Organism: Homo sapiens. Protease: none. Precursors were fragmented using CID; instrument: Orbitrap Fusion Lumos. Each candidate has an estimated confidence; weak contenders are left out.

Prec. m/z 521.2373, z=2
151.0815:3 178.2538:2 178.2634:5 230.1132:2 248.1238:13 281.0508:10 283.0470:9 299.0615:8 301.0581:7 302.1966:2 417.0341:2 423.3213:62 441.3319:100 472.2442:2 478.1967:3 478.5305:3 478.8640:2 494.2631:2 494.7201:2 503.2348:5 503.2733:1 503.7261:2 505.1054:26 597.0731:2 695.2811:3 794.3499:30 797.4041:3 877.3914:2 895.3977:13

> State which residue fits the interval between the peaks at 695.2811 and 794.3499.
The peaks are 99.0688 apart, matching valine (V) with residue mass 99.0684.

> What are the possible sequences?
DEM(+15.99)RFVTQ (confident)

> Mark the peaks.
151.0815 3 ?
178.2538 2 ?
178.2634 5 ?
230.1132 2 y2-18
248.1238 13 y2
281.0508 10 ?
283.0470 9 ?
299.0615 8 ?
301.0581 7 ?
302.1966 2 ?
417.0341 2 ?
423.3213 62 ?
441.3319 100 ?
472.2442 2 ?
478.1967 3 ?
478.5305 3 ?
478.8640 2 ?
494.2631 2 y4
494.7201 2 ?
503.2348 5 ?
503.2733 1 ?
503.7261 2 ?
505.1054 26 ?
597.0731 2 ?
695.2811 3 b5
794.3499 30 b6
797.4041 3 y6
877.3914 2 b7-18
895.3977 13 b7

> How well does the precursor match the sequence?
Calc. m/z 521.2371, error +0.3 ppm.

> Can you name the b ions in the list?
b5, b6 and b7.

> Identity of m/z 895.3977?
The identity of the m/z 895.3977 peak is b7: the first 7 residues (DEMRFVT), charge 1+.

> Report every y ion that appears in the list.
y2, y4 and y6.